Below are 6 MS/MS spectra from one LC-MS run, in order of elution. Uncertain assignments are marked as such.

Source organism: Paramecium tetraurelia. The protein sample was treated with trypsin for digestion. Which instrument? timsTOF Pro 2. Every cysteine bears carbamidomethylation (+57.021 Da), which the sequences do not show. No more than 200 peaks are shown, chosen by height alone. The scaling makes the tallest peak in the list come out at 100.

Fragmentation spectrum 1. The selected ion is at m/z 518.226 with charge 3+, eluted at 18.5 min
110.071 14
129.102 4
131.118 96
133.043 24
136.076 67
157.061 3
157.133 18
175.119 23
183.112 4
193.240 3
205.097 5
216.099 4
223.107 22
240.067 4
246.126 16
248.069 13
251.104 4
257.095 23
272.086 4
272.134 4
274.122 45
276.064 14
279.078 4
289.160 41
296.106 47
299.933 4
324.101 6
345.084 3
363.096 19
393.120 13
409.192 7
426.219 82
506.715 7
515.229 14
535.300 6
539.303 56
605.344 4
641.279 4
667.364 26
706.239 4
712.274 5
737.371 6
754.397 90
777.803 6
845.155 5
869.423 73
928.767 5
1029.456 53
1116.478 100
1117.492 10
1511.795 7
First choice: LCYSCDSQIHNR
Probability: 99%
Alternatives: nothing close
Share of listed intensity explained: 79%
Order not shown by the fragments: L1-C2
Fragment annotation: [(175.119, "y1"), (289.160, "y2"), (426.219, "y3"), (539.303, "y4"), (667.364, "y5"), (754.397, "y6"), (869.423, "y7"), (1029.456, "y8"), (515.229, "y8²⁺"), (1116.478, "y9"), (274.122, "b2"), (272.134, "y2-NH3"), (205.097, "y3-NH3²⁺"), (737.371, "y6-NH3"), (506.715, "y8-NH3²⁺"), (246.126, "a2"), (409.192, "a3"), (216.099, "internal SQ"), (223.107, "internal YS-CO"), (248.069, "internal SC"), (251.104, "internal YS"), (276.064, "internal CD"), (296.106, "internal CY-CO"), (324.101, "internal CY"), (345.084, "internal SCD-H2O"), (363.096, "internal SCD"), (110.071, "imm(H)"), (133.043, "imm(C(cam))"), (136.076, "imm(Y)")]

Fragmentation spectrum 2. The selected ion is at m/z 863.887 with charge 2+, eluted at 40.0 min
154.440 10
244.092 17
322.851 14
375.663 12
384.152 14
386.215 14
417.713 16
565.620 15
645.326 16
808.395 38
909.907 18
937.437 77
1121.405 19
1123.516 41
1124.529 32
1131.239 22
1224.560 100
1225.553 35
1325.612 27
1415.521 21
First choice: GTDQTTWEYEQNVR
Probability: 90%
Alternatives: nothing close
Share of listed intensity explained: 71%
Order not shown by the fragments: G1-Q4, E10-R14
Fragment annotation: [(645.326, "y5"), (808.395, "y6"), (937.437, "y7"), (1123.516, "y8"), (1224.560, "y9"), (1325.612, "y10"), (384.152, "b4-H2O"), (244.092, "internal DQ"), (1124.529, "y8 iso1"), (1225.553, "y9 iso1")]

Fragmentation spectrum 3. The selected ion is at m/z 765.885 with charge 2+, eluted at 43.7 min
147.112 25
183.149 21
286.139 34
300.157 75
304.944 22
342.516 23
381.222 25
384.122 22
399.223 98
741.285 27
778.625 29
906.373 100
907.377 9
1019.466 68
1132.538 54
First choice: IGEVLLYSCDPHK
Probability: 99%
Alternatives: nothing close
Share of listed intensity explained: 77%
Order not shown by the fragments: I1-E3, Y7-D10, P11-H12
Fragment annotation: [(147.112, "y1"), (381.222, "y3"), (906.373, "y7"), (1019.466, "y8"), (1132.538, "y9"), (300.157, "b3"), (399.223, "b4"), (286.139, "internal GEV"), (907.377, "y7 iso1")]

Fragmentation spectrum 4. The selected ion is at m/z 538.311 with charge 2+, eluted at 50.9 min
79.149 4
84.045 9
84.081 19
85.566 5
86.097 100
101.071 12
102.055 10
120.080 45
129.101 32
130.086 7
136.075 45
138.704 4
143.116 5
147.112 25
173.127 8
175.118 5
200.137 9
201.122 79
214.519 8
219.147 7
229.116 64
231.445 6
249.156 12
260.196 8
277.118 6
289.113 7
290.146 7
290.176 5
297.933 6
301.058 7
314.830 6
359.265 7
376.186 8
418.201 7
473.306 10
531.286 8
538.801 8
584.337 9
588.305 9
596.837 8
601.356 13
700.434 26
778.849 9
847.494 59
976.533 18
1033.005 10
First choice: VEFVQNVLK
Probability: 99%
Alternatives: nothing close
Share of listed intensity explained: 72%
Order not shown by the fragments: none
Fragment annotation: [(147.112, "y1"), (260.196, "y2"), (359.265, "y3"), (473.306, "y4"), (601.356, "y5"), (700.434, "y6"), (847.494, "y7"), (976.533, "y8"), (229.116, "b2"), (376.186, "b3"), (129.101, "y1-H2O"), (130.086, "y1-NH3"), (584.337, "y5-NH3"), (201.122, "a2"), (277.118, "internal EF"), (84.045, "imm(E-H2O)"), (84.081, "imm(K-NH3)"), (86.097, "imm(L/I)"), (101.071, "imm(Q)"), (102.055, "imm(E)"), (120.080, "imm(F)")]

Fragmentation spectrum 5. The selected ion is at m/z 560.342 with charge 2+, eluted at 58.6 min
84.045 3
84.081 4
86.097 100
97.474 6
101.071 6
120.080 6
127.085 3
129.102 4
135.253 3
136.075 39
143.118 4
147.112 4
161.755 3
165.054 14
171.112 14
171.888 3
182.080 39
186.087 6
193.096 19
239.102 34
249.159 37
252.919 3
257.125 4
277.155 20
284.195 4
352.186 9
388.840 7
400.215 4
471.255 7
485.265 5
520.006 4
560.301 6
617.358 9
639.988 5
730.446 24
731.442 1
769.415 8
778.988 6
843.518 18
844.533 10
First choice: LYLINSGLVK
Probability: 90%
Alternatives: nothing close
Share of listed intensity explained: 55%
Order not shown by the fragments: L1-Y2, I4-N5, S6-V9
Fragment annotation: [(147.112, "y1"), (730.446, "y7"), (843.518, "y8"), (277.155, "b2"), (617.358, "b5"), (129.102, "y1-H2O"), (249.159, "a2"), (143.118, "internal GL-CO"), (171.112, "internal GL"), (84.081, "imm(K-NH3)"), (86.097, "imm(L/I)"), (136.075, "imm(Y)")]

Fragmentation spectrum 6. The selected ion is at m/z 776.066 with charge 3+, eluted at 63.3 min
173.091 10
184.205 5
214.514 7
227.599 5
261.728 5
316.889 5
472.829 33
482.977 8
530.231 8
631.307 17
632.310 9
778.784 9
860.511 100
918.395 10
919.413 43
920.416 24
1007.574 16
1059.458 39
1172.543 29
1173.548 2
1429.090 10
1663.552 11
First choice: AAASQEKDEEIFFPTTVTLTK
Probability: 60%
Alternatives: nothing close
Fragment annotation: [(860.511, "y8"), (1007.574, "y9"), (1059.458, "b10"), (530.231, "b10²⁺"), (1172.543, "b11"), (1173.548, "b11 iso1")]